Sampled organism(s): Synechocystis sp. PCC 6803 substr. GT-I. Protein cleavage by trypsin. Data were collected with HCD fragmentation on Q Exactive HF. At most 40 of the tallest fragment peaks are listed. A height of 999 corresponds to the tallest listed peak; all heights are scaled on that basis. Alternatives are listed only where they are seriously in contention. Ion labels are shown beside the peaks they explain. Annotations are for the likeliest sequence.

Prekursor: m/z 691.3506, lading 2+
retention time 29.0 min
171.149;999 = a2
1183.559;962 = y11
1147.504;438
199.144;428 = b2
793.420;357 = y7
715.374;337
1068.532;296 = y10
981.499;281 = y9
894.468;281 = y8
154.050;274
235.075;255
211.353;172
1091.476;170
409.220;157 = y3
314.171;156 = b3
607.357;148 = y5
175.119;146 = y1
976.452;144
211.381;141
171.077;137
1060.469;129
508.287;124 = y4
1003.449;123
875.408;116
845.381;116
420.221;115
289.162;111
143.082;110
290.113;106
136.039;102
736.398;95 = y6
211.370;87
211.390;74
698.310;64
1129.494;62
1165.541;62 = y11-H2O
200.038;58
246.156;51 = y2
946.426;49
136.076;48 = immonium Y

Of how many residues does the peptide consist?
13 residues.

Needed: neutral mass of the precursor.
Applying (m/z − 1.00728) × 2 yields 1380.687 Da.

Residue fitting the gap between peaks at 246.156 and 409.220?
Between the peaks lies a gap of 163.064, matching tyrosine (Y), for which the residue mass is 163.063.

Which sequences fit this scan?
{"VVDSSTGEVVYAR": "99%"}
Likely co-fragmented peptide: SM(ox)SGGTFYDSGTR, charge 2, m/z 691.29; its peaks: b2 235.075, y4 420.221, y6 698.310, y7 845.381, y8 946.426, y9 1003.449, y10 1060.469, y11 1147.504